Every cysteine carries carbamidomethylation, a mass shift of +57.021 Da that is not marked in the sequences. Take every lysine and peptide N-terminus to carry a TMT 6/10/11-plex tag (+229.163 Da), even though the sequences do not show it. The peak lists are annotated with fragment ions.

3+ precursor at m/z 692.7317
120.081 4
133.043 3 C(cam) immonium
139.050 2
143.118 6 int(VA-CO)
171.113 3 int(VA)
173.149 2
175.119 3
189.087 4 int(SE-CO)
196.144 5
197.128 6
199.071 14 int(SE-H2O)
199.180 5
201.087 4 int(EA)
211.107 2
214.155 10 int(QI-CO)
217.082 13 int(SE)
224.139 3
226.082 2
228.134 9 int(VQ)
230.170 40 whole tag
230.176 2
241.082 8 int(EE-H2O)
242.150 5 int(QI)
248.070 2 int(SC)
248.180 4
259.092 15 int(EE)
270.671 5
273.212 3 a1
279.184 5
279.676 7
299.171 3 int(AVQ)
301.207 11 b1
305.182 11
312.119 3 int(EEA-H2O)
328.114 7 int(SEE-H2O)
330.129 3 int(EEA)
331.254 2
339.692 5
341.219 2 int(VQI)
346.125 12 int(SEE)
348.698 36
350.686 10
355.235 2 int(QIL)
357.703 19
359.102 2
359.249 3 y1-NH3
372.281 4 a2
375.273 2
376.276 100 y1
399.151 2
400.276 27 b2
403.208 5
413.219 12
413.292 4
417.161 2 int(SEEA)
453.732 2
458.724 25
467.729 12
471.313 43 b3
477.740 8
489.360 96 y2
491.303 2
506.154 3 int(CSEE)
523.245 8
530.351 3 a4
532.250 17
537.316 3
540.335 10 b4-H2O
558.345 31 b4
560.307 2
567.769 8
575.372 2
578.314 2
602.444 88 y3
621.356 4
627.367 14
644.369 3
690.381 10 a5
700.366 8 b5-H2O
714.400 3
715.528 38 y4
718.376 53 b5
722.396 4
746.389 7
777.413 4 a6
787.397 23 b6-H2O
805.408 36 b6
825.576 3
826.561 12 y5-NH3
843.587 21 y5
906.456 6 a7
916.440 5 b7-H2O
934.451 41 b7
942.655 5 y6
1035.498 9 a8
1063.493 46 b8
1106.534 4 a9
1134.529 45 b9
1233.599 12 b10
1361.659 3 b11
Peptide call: AVASCSEEAVQILLK
Chance of being right: 99%
Formula: C85[13C]8H160N20[15N]2O28S; Backbone bonds with an ion: 14 of 14; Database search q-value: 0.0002; Order not shown by the fragments: none

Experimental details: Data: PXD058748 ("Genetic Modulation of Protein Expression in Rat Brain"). In terms of species, the sample is from Rattus norvegicus. Sample details: material: whole brain. Digestion protease: trypsin. Data were collected with HCD fragmentation on Orbitrap Fusion.